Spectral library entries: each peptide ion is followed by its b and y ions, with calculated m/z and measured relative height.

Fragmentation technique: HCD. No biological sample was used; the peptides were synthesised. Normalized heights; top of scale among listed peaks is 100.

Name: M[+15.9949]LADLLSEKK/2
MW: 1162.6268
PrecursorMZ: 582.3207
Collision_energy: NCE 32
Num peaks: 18
147.113 17 y1+
261.127 51 b2+
275.208 27 y2+
332.164 28 b3+
404.250 7 y3+
416.742 1 y7++
447.191 16 b4+
452.261 5 y8++
491.282 29 y4+
508.803 3 y9++
560.275 7 b5+
604.366 23 y5+
673.359 3 b6+
717.451 26 y6+
832.477 48 y7+
889.434 1 b8+
903.515 100 y8+
1016.599 15 y9+

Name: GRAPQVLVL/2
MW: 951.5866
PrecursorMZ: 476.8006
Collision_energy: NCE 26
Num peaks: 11
132.102 12 y1+
231.170 32 y2+
255.643 4 b5++
305.177 25 b6++
344.254 2 y3+
361.719 71 b7++
411.253 20 b8++
510.278 13 b5+
609.347 61 b6+
722.431 100 b7+
821.499 22 b8+

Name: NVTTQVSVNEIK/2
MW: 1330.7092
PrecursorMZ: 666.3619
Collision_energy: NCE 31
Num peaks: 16
147.113 18 y1+
214.119 69 b2+
260.197 15 y2+
315.166 20 b3+
389.239 5 y3+
416.214 3 b4+
503.282 24 y4+
544.273 5 b5+
602.351 12 y5+
643.341 4 b6+
689.383 63 y6+
730.373 2 b7+
788.451 51 y7+
916.510 29 y8+
1017.557 43 y9+
1118.605 100 y10+

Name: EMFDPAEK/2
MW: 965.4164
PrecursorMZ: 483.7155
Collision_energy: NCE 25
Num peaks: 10
147.113 6 y1+
261.090 7 b2+
276.155 6 y2+
347.193 4 y3+
353.674 26 y6++
419.194 3 y7++
444.245 100 y4+
559.272 36 y5+
706.341 54 y6+
837.381 2 y7+

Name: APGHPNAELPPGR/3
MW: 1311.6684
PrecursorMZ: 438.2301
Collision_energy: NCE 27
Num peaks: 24
169.097 3 b2+
175.119 4 y1+
213.627 40 y4++
232.140 2 y2+
287.640 4 b6++
323.159 3 b7++
329.193 30 y3+
363.178 7 b4+
387.680 11 b8++
426.246 100 y4+
444.222 3 b9++
475.756 4 y9++
539.330 15 y5+
544.286 2 y10++
569.786 2 b12++
572.797 5 y11++
574.273 4 b6+
621.323 13 y12++
645.310 4 b7+
668.373 4 y6+
739.410 2 y7+
774.353 33 b8+
887.437 11 b9+
950.505 7 y9+

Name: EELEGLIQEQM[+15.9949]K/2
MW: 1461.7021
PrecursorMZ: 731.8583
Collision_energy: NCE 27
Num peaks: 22
147.113 10 y1+
259.092 100 b2+
294.148 23 y2+
372.177 33 b3+
396.700 2 y6++
422.207 18 y3+
481.752 4 y8++
501.219 13 b4+
546.274 7 y9++
551.249 44 y4+
558.241 12 b5+
602.816 21 y10++
671.325 22 b6+
679.308 82 y5+
784.409 7 b7+
792.392 89 y6+
905.476 18 y7+
912.467 2 b8+
962.498 91 y8+
1041.510 2 b9+
1091.540 39 y9+
1204.624 16 y10+